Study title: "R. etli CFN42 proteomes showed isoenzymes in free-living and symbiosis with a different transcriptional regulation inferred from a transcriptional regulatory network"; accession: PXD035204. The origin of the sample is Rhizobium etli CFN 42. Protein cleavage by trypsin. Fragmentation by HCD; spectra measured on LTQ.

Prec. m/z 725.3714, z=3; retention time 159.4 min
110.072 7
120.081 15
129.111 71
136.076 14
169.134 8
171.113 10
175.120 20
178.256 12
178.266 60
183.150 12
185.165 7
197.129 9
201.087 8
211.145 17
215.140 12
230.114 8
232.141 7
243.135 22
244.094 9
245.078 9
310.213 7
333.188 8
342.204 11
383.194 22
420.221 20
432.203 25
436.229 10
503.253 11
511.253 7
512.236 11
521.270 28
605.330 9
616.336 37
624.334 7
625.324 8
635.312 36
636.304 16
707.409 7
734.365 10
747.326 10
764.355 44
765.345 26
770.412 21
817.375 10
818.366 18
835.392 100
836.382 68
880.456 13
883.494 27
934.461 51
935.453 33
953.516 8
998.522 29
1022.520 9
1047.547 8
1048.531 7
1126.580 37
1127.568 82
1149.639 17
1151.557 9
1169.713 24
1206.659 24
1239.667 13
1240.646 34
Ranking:
1. IPIYEPGLDQ[Deamidated]LVAENTSTGR (90%)
Modifications: deamidation on Q10
Precursor error: +1.0 ppm
Bond coverage: 15 of 19
Source protein: UDP-glucose 6-dehydrogenase (rkpK, Q2K584)
Species: Rhizobium etli
Observed mass: 2173.092 Da
Order not shown by the fragments: I1-P2, I3-E5, P6-G7
Annotation:
136.076: imm. Y
171.113: int GL
175.120: y1
183.150: a2
201.087: int AE
211.145: b2
215.140: int Q[Deamidated]L-CO
232.141: y2
243.135: int Q[Deamidated]L
244.094: int EN
245.078: int DQ[Deamidated]
333.188: y3
342.204: int Q[Deamidated]LV
383.194: int PGLD
420.221: y4
503.253: y5-H2O
512.236: int PGLDQ[Deamidated]
521.270: y5
616.336: b5
625.324: int PGLDQ[Deamidated]L
635.312: y6
747.326: y7-NH3
764.355: y7
770.412: b7
817.375: y8-H2O
818.366: y8-NH3
835.392: y8
883.494: b8
934.461: y9
998.522: b9
1047.547: y10
1127.568: b10
1240.646: b11